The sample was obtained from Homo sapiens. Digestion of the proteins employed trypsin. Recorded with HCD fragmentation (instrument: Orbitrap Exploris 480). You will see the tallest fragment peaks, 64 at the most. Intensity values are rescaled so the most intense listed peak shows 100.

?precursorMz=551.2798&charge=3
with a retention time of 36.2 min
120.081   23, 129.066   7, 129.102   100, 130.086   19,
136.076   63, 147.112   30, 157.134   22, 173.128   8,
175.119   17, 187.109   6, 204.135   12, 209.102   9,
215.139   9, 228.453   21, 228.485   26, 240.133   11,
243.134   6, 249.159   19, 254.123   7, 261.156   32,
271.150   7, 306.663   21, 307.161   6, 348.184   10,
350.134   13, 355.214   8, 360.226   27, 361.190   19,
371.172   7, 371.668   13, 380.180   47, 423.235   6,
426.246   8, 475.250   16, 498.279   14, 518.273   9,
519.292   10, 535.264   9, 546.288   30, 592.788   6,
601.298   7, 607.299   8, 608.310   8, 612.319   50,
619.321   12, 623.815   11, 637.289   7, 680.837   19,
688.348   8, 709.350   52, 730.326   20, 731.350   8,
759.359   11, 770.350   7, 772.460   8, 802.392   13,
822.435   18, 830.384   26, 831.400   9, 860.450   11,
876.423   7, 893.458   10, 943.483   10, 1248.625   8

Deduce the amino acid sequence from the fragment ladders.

The precursor sits at m/z 551.2798 with charge 3+, so the neutral mass is 1650.818 Da.

y ladder from the C-terminus, baseline water + proton = 19.018:
y1 147.112: +128.094 = K
y2 204.135: +57.023 = G
y3 261.156: +57.021 = G
y4 360.226: +99.070 = V
y5 475.250: +115.024 = D
y6 546.288: +71.038 = A
y7 709.350: +163.062 = Y
y8 822.435: +113.085 = L/I
y9 893.458: +71.023 = A
Gap between the last y ion and the whole peptide (MH+): 758.37 = an open gap

The b ions, taken from the N-terminus, build up from a proton (1.007):
b2 271.150: +270.143 = tentatively N + R, order unknown
b4 498.279: +227.129 = tentatively A + R, or L/I + N, or Q + V, order unknown
b5 612.319: +114.040 = N
b6 759.359: +147.040 = M(+15.99)
b7 830.384: +71.025 = A
b8 943.483: +113.099 = L/I

That gives [270.143 Da][227.129 Da]NM[+15.9949]ALYADVGGK; these steps do not settle the rest. Mass does not tell L from I, so L stands for either.

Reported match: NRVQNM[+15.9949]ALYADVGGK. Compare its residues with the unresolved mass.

NR weighs 270.144, for the gap of 270.143.
VQ weighs 227.127, for the gap of 227.129.
Whole peptide: calculated 1650.815 Da, measured 1650.818.

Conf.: 0.99
Peaks accounted for: 129.102 y1-H2O; 130.086 y1-NH3; 136.076 imm. Y; 147.112 y1; 187.109 y2-NH3; 204.135 y2; 254.123 b2-NH3; 261.156 y3; 271.150 b2; 306.663 b5++; 350.134 int YAD; 360.226 y4; 371.172 b6-H2O++; 371.668 b6-NH3++; 380.180 b6++; 475.250 y5; 498.279 b4; 546.288 y6; 612.319 b5; 709.350 y7; 759.359 b6; 802.392 a7; 822.435 y8; 830.384 b7; 893.458 y9; 943.483 b8